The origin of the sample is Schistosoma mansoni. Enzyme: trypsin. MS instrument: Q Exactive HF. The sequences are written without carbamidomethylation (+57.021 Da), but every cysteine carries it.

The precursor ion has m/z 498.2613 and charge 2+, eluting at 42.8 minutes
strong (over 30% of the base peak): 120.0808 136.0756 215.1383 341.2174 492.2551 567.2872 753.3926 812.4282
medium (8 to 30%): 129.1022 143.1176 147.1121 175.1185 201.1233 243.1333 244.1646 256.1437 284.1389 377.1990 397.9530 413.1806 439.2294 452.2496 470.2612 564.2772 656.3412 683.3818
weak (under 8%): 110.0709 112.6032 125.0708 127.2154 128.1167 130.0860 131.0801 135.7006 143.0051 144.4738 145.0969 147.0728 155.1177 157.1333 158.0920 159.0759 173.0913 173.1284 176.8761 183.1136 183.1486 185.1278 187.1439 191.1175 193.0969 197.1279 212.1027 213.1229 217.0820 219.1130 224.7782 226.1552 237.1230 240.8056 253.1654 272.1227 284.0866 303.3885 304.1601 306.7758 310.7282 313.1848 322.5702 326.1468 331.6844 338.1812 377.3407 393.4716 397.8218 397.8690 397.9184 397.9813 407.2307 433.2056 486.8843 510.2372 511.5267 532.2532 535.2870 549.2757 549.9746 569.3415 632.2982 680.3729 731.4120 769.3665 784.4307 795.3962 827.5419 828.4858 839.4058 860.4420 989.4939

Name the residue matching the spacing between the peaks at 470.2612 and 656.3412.
The distance between the peaks is 186.0800, which fits the residue mass of tryptophan (W), 186.0793.

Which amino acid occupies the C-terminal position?
K, that is, lysine.

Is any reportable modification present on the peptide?
No, none to report.

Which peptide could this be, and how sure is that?
IEPWEPPK
How sure: confident, 99%

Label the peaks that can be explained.
y1 at 147.1121, y2 at 244.1646, y3 at 341.2174, y4 at 470.2612, y5 at 656.3412, y6 at 753.3926, y6(2+) at 377.1990, b2 at 243.1333, y1-H2O at 129.1022, y1-NH3 at 130.0860, y2-H2O at 226.1552, y4-H2O at 452.2496, y7-NH3(2+) at 433.2056, a2 at 215.1383, internal-EPW at 413.1806, internal-PWEP at 510.2372